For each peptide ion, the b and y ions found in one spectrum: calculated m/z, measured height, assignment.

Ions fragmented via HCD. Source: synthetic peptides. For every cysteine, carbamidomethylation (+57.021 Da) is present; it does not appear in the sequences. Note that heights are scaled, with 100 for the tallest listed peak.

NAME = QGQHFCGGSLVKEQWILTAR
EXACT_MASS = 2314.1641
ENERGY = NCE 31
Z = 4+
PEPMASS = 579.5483
M/Z & abundance & annotation \\
460.2878 & 100 & y4 \\
573.3719 & 39 & y5 \\
347.2037 & 32 & y3 \\
759.4512 & 26 & y6 \\
572.8273 & 22 & y9(2+) \\
779.4410 & 22 & y14(2+) \\
1016.5524 & 22 & y8 \\
887.5098 & 17 & y7 \\
622.3615 & 17 & y10(2+) \\
1144.6473 & 15 & y9 \\
859.4564 & 13 & y15(2+) \\
175.1190 & 12 & y1 \\
598.2732 & 10 & b5 \\
750.9303 & 7 & y13(2+) \\
678.9036 & 4 & y11(2+) \\
246.1561 & 4 & y2 \\
729.7091 & 4 & y19(3+) \\
722.4196 & 4 & y12(2+) \\
714.8381 & 3 & b13(2+) \\
186.0873 & 2 & b2 \\
$$$$

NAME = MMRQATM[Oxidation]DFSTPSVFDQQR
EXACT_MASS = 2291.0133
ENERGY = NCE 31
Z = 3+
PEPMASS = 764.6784
M/Z & abundance & annotation \\
976.4847 & 100 & y8 \\
693.3315 & 36 & y5 \\
488.7460 & 35 & y8(2+) \\
879.4319 & 30 & y7 \\
981.3951 & 27 & b8 \\
431.2361 & 27 & y3 \\
546.2631 & 21 & y4 \\
719.3327 & 17 & b6 \\
491.2012 & 17 & b8(2+) \\
792.3999 & 17 & y6 \\
175.1190 & 15 & y1 \\
1164.5643 & 14 & y10 \\
866.3681 & 10 & b7 \\
618.2850 & 9 & b5 \\
1077.5323 & 8 & y9 \\
1316.5432 & 8 & b11 \\
547.2479 & 7 & b4 \\
419.1894 & 7 & b3 \\
1215.4955 & 4 & b10 \\
303.1775 & 4 & y2 \\
539.2698 & 3 & y9(2+) \\
564.7354 & 2 & b9(2+) \\
433.6877 & 2 & b7(2+) \\
608.2514 & 2 & b10(2+) \\
347.1694 & 2 & y5(2+) \\
$$$$

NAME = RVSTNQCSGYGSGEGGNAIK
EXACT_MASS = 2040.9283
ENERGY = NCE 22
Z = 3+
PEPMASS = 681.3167
M/Z & abundance & annotation \\
889.4374 & 100 & y10 \\
745.3839 & 42 & y8 \\
649.2831 & 40 & b12(2+) \\
577.2564 & 38 & b10(2+) \\
832.4159 & 35 & y9 \\
990.4421 & 33 & b9 \\
559.3198 & 32 & y6 \\
686.3580 & 21 & b6 \\
605.7671 & 21 & b11(2+) \\
1196.5542 & 20 & y13 \\
742.8254 & 18 & y15(2+) \\
742.3151 & 17 & b14(2+) \\
846.3887 & 15 & b7 \\
948.4186 & 14 & b19(2+) \\
526.7540 & 14 & y11(2+) \\
445.2223 & 13 & y10(2+) \\
423.6980 & 13 & b7(2+) \\
343.6826 & 12 & b6(2+) \\
1153.5055 & 11 & b10 \\
147.1128 & 9 & y1 \\
$$$$

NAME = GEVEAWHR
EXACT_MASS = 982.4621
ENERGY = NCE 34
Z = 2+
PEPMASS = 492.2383
M/Z & abundance & annotation \\
698.3369 & 100 & y5 \\
175.1190 & 92 & y1 \\
569.2943 & 92 & y4 \\
187.0713 & 79 & b2 \\
797.4053 & 61 & y6 \\
498.2572 & 52 & y3 \\
312.1779 & 31 & y2 \\
286.1397 & 19 & b3 \\
399.2063 & 18 & y6(2+) \\
463.7276 & 14 & y7(2+) \\
$$$$

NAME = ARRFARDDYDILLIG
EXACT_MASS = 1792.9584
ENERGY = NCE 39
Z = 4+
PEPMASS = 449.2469
M/Z & abundance & annotation \\
422.8707 & 100 & b10(3+) \\
633.8024 & 71 & b10(2+) \\
437.2437 & 14 & b7(2+) \\
330.1739 & 14 & b8(3+) \\
690.3444 & 13 & b11(2+) \\
189.1234 & 12 & y2 \\
494.7572 & 9 & b8(2+) \\
576.2889 & 7 & b9(2+) \\
379.7303 & 6 & b6(2+) \\
460.5653 & 3 & b11(3+) \\
746.8864 & 3 & b12(2+) \\
291.8316 & 2 & b7(3+) \\
$$$$

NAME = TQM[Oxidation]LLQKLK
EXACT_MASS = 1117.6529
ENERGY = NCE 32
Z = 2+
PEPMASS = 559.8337
M/Z & abundance & annotation \\
230.1135 & 100 & b2 \\
889.5540 & 78 & y7 \\
742.5186 & 46 & y6 \\
629.4344 & 42 & y5 \\
147.1128 & 39 & y1 \\
516.3504 & 30 & y4 \\
388.2918 & 27 & y3 \\
377.1489 & 26 & b3 \\
260.1969 & 22 & y2 \\
490.2330 & 17 & b4 \\
445.2806 & 15 & y7(2+) \\
509.3099 & 13 & y8(2+) \\
603.3171 & 10 & b5 \\
972.5547 & 10 & b8 \\
731.3756 & 6 & b6 \\
859.4706 & 2 & b7 \\
1017.6125 & 2 & y8 \\
430.2390 & 1 & b7(2+) \\
371.7629 & 1 & y6(2+) \\
$$$$

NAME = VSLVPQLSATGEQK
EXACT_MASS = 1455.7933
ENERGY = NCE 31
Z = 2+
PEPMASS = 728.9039
M/Z & abundance & annotation \\
1058.5476 & 100 & y10 \\
529.7775 & 49 & y10(2+) \\
300.1918 & 29 & b3 \\
720.3522 & 13 & y7 \\
833.4363 & 11 & y8 \\
399.2602 & 11 & b4 \\
147.1128 & 7 & y1 \\
579.3117 & 6 & y11(2+) \\
633.3203 & 5 & y6 \\
187.1077 & 5 & b2 \\
961.4949 & 5 & y9 \\
562.2831 & 5 & y5 \\
1157.6161 & 4 & y11 \\
275.1714 & 3 & y2 \\
461.2354 & 3 & y4 \\
$$$$

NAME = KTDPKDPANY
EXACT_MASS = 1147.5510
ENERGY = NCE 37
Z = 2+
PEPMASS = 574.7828
M/Z & abundance & annotation \\
804.3887 & 100 & y7 \\
345.1768 & 81 & b3 \\
464.2140 & 68 & y4 \\
853.4414 & 58 & b8 \\
296.1241 & 49 & y2 \\
182.0812 & 47 & y1 \\
685.3515 & 43 & b6 \\
427.2243 & 30 & b8(2+) \\
570.3246 & 15 & b5 \\
230.1499 & 15 & b2 \\
967.4843 & 12 & b9 \\
707.3359 & 12 & y6 \\
579.2409 & 12 & y5 \\
919.4156 & 9 & y8 \\
484.2458 & 9 & b9(2+) \\
$$$$

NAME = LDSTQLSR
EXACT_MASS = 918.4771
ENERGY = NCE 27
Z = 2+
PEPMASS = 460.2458
M/Z & abundance & annotation \\
691.3734 & 100 & y6 \\
806.4003 & 59 & y7 \\
229.1183 & 49 & b2 \\
503.2936 & 31 & y4 \\
604.3413 & 24 & y5 \\
375.2350 & 21 & y3 \\
262.1510 & 15 & y2 \\
175.1190 & 11 & y1 \\
316.1503 & 3 & b3 \\
302.6743 & 2 & y5(2+) \\
$$$$

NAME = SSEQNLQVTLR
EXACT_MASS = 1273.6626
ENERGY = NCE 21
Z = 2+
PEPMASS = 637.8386
M/Z & abundance & annotation \\
616.3777 & 100 & y5 \\
389.2507 & 87 & y3 \\
843.5047 & 77 & y7 \\
488.3191 & 62 & y4 \\
729.4617 & 40 & y6 \\
550.8066 & 40 & y9(2+) \\
971.5632 & 36 & y8 \\
659.2995 & 29 & b6 \\
886.4265 & 28 & b8 \\
175.1190 & 24 & y1 \\
486.2853 & 23 & y8(2+) \\
432.1725 & 21 & b4 \\
288.2030 & 19 & y2 \\
787.3581 & 18 & b7 \\
546.2155 & 17 & b5 \\
1100.6058 & 14 & y9 \\
304.1139 & 13 & b3 \\
175.0713 & 9 & b2 \\
987.4742 & 7 & b9 \\
594.3226 & 6 & y10(2+) \\
$$$$

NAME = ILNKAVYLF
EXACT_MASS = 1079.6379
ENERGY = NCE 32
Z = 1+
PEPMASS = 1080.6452
M/Z & abundance & annotation \\
540.3504 & 100 & b5 \\
639.4188 & 64 & b6 \\
802.4822 & 44 & b7 \\
227.1754 & 39 & b2 \\
469.3133 & 30 & b4 \\
341.2183 & 21 & b3 \\
915.5662 & 21 & b8 \\
$$$$

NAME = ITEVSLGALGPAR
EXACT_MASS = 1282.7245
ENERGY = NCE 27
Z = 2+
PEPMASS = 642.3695
M/Z & abundance & annotation \\
641.3729 & 100 & y7 \\
841.4890 & 83 & y9 \\
400.2303 & 55 & y4 \\
754.4570 & 31 & y8 \\
344.1816 & 30 & b3 \\
215.1390 & 28 & b2 \\
1069.6000 & 28 & y11 \\
940.5574 & 27 & y10 \\
513.3143 & 24 & y5 \\
584.3515 & 19 & y6 \\
343.2088 & 15 & y3 \\
443.2500 & 14 & b4 \\
530.2820 & 10 & b5 \\
1170.6477 & 7 & y12 \\
771.4247 & 5 & b8 \\
643.3661 & 4 & b6 \\
175.1190 & 3 & y1 \\
585.8275 & 3 & y12(2+) \\
535.3036 & 3 & y11(2+) \\
884.5088 & 2 & b9 \\
700.3876 & 2 & b7 \\
470.7823 & 2 & y10(2+) \\
421.2481 & 1 & y9(2+) \\
377.7321 & 1 & y8(2+) \\
246.1561 & 1 & y2 \\
$$$$